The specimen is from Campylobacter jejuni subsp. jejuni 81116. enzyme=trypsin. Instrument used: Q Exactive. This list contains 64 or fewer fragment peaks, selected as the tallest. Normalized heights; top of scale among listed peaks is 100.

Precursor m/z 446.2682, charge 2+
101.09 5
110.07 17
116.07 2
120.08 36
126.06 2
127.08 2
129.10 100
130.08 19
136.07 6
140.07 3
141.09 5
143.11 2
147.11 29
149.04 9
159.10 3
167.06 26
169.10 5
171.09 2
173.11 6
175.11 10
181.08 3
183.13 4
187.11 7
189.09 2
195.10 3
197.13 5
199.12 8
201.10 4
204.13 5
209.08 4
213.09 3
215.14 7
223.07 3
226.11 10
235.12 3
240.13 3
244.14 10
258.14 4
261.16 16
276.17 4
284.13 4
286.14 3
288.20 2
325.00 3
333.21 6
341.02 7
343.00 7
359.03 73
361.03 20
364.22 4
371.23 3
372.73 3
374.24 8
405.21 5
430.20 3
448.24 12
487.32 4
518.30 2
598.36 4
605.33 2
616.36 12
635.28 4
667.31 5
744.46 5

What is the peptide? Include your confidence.
FKEIINK [99%]

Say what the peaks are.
{"147.11": "y1 +K", "261.16": "y2 +N", "374.24": "y3 +I", "487.32": "y4 +I", "616.36": "y5 +E", "744.46": "y6 +K", "372.73": "y6++", "276.17": "b2 +FK", "405.21": "b3 +E", "518.30": "b4 +I", "129.10": "y1-H2O", "598.36": "y5-H2O", "371.23": "KEI internal", "120.08": "immonium F"}

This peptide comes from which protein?
Uncharacterized protein (GRX08_04815, A0A6C8B8D4), residues 116 to 122; the same sequence is also encoded elsewhere (other genes: 11).

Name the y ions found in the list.
y1, y2, y3, y4, y5 and y6.

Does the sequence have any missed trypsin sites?
Cleavage was missed after K2, for a total of 1.

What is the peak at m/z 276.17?
The annotation at m/z 276.17 is b2, which stands for the first 2 residues (FK), charge 1+.